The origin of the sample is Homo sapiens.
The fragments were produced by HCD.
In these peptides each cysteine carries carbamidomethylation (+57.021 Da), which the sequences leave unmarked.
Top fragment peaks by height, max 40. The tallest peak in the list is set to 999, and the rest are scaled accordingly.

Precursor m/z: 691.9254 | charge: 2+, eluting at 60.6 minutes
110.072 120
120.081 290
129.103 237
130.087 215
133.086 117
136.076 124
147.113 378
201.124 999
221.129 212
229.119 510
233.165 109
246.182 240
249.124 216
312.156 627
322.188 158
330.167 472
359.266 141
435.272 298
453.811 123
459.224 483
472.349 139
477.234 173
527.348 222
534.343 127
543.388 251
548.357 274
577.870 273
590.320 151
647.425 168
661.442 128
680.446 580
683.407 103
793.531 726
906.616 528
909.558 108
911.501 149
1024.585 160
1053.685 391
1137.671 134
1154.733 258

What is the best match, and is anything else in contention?
DLTFIIHALLVK (very strong)

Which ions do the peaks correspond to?
147.113 (y1) | 246.182 (y2) | 359.266 (y3) | 472.349 (y4) | 543.388 (y5) | 680.446 (y6) | 793.531 (y7) | 906.616 (y8) | 453.811 (y8^2) | 1053.685 (y9) | 527.348 (y9^2) | 1154.733 (y10) | 577.870 (y10^2) | 229.119 (b2) | 330.167 (b3) | 477.234 (b4) | 590.320 (b5) | 911.501 (b8) | 1024.585 (b9) | 1137.671 (b10) | 129.103 (y1-18) | 130.087 (y1-17) | 312.156 (b3-18) | 459.224 (b4-18) | 201.124 (a2) | 683.407 (precursor-17^2) | 221.129 (internal TF-28) | 249.124 (internal TF) | 322.188 (internal IHA) | 435.272 (internal IIHA) | 110.072 (immonium H) | 120.081 (immonium F)

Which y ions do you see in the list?
y1, y2, y3, y4, y5, y6, y7, y8, y9 and y10.

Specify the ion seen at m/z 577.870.
It is y10^2 at m/z 577.870: the last 10 residues (TFIIHALLVK), charge 2+.

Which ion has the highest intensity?
m/z 201.124 corresponds to a2, i.e. the first 2 residues (DL), charge 1+, minus CO.

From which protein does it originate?
Exocyst complex component 8 (EXOC8, Q8IYI6), residues 538 to 549.